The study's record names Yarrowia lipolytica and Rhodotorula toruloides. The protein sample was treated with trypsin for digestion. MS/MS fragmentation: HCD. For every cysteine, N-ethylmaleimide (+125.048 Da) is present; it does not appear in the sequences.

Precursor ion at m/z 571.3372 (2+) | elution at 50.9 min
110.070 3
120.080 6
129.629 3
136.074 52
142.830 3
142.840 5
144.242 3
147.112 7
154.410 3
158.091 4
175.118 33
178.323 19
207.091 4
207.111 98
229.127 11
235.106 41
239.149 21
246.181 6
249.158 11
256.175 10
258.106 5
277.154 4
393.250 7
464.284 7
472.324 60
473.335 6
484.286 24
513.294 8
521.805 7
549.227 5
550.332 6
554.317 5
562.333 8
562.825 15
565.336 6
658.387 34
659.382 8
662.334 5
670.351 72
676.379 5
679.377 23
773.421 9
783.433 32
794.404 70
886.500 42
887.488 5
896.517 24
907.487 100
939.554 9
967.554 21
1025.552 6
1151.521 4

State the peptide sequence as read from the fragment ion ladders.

From precursor m/z 571.3372 and charge 2+, the neutral mass comes to 1140.660 Da.

y series, read from the C-terminus, starting from water plus a proton (19.018):
y1 175.118: +156.100 = R
y(n) 472.324: +297.206 = a gap of unknown composition
y(n) 658.387: +186.063 = possibly W, or A + D, or E + G
y(n) 773.421: +115.034 = D
y(n) 886.500: +113.079 = L/I
Gap from the last y ion to MH+: 255.17 = possibly R + V

b fragments, read from the N-terminus, starting with one proton (1.007):
b2 256.175: +255.168 = possibly R + V
b4 484.286: +228.111 = possibly D + L/I, or E + V, or M + P
b(n) 670.351: +186.065 = possibly W, or A + D, or E + G
b(n) 783.433: +113.082 = L/I
b(n) 896.517: +113.084 = L/I
b(n) 967.554: +71.037 = A
From the last b ion up to MH+ less water: 156.10 = R

Result: [255.168 Da]LD[186.065 Da]LLAR, incomplete where a mass is shown. Leu and Ile weigh the same, so both are written L.

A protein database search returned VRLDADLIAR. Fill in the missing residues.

The gap of 255.168 is VR, calculated 255.170.
The gap of 186.065 is AD, calculated 186.064.
The whole peptide comes to 1140.662 Da, against 1140.660 measured.

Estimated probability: 99%
Marked peaks:
b6	670.351
y4	472.324
y8	886.500
y6	658.387
y1	175.118
b7	783.433
b4	484.286
b8	896.517
b9	967.554
b2-NH3	239.149
p-NH3 2+	562.825
y2-NH3	229.127
b2	256.175
a9	939.554
y7	773.421
y9-NH3 2+	513.294
p-H2O 2+	562.333
y9 2+	521.805
y1-NH3	158.091